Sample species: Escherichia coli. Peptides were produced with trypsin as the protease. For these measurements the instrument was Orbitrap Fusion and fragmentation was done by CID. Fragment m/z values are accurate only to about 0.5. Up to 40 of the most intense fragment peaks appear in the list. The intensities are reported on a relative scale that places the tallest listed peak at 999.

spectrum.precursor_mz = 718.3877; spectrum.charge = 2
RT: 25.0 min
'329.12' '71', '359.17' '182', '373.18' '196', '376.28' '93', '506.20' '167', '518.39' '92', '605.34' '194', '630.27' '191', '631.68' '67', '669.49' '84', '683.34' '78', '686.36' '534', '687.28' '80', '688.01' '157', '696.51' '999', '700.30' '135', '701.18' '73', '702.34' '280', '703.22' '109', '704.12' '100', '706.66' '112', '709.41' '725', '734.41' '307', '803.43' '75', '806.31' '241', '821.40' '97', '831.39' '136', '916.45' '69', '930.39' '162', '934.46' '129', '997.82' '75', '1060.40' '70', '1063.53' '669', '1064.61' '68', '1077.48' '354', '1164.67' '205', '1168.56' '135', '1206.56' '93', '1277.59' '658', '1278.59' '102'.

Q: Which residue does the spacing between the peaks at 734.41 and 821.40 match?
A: The step is 86.99; serine (S) has residue mass 87.03 and matches it.

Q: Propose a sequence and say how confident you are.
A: [TMT6plex]-EFVESLETPR
Confidence in the match: 99%
Close rivals: none

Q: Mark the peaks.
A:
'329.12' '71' ?, '359.17' '182' b1, '373.18' '196' y3, '376.28' '93' ?, '506.20' '167' b2, '518.39' '92' ?, '605.34' '194' b3, '630.27' '191' ?, '631.68' '67' ?, '669.49' '84' ?, '683.34' '78' ?, '686.36' '534' ?, '687.28' '80' ?, '688.01' '157' ?, '696.51' '999' ?, '700.30' '135' ?, '701.18' '73' ?, '702.34' '280' y6, '703.22' '109' y6 iso1, '704.12' '100' ?, '706.66' '112' ?, '709.41' '725' prec-H2O^2, '734.41' '307' b4, '803.43' '75' b5-H2O, '806.31' '241' ?, '821.40' '97' b5, '831.39' '136' y7, '916.45' '69' b6-H2O, '930.39' '162' y8, '934.46' '129' b6, '997.82' '75' ?, '1060.40' '70' y9-NH3, '1063.53' '669' b7, '1064.61' '68' b7 iso1, '1077.48' '354' y9, '1164.67' '205' b8, '1168.56' '135' ?, '1206.56' '93' ?, '1277.59' '658' ?, '1278.59' '102' ?.

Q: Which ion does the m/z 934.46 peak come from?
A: The peak at m/z 934.46 is the ion b6, which here means the first 6 residues (EFVESL), charge 1+.

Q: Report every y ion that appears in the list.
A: y3, y6, y7, y8 and y9.

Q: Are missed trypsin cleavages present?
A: Zero missed sites.

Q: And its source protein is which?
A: 6-phosphogluconate dehydrogenase, decarboxylating (gnd, P00350), residues 59 to 68.